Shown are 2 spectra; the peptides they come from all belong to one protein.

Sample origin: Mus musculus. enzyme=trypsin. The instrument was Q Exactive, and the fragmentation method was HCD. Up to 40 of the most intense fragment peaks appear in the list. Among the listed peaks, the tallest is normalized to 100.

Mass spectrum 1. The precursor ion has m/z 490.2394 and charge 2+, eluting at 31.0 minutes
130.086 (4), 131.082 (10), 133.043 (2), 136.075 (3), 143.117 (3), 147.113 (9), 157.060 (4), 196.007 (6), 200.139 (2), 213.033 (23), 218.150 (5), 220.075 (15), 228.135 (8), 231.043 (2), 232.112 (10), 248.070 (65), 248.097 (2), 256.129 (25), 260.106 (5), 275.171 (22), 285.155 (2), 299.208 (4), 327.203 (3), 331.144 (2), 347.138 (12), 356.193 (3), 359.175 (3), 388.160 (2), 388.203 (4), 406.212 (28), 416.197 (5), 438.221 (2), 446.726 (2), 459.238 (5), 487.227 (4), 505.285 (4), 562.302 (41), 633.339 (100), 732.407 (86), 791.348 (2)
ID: SC(+57.02)VAGVMGAK
Certainty: confident
Fragment matches: 130.09 -> y1-NH3, 133.04 -> Imm-C(cam), 147.11 -> y1, 200.14 -> y2-H2O, 218.15 -> y2, 220.08 -> a2, 228.14 -> internal-VAG, 232.11 -> internal-C(+57.02)V-CO, 248.07 -> b2, 260.11 -> internal-C(+57.02)V, 275.17 -> y3, 327.20 -> internal-VAGV, 331.14 -> internal-C(+57.02)VA, 347.14 -> b3, 359.18 -> internal-AGVM, 388.20 -> y4-H2O, 406.21 -> y4, 446.73 -> y9++, 505.29 -> y5, 562.30 -> y6, 633.34 -> y7, 732.41 -> y8

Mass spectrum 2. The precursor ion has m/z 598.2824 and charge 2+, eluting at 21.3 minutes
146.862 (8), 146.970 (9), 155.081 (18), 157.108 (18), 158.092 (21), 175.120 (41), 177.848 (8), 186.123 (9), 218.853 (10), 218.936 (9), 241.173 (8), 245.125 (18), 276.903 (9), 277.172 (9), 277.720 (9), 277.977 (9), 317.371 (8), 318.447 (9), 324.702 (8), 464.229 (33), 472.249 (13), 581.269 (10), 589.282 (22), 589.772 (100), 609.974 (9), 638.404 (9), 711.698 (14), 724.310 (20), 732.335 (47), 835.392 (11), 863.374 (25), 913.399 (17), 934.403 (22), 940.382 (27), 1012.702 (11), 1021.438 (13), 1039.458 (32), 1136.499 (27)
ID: RVSEMEMASR
Certainty: confident
Fragment matches: 157.11 -> y1-H2O, 158.09 -> y1-NH3, 175.12 -> y1, 245.13 -> y2-NH3, 464.23 -> y4, 472.25 -> b4, 589.28 -> p-H2O++, 589.77 -> p-NH3++, 724.31 -> y6, 732.34 -> b6, 863.37 -> b7, 934.40 -> b8, 940.38 -> y8, 1021.44 -> b9, 1039.46 -> y9

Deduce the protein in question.
Fibulin-2 (Fbln2, P37889).

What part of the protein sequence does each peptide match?
SCVAGVMGAK (478-487), RVSEMEMASR (566-575).

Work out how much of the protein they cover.
20 out of 1221 residues (2%).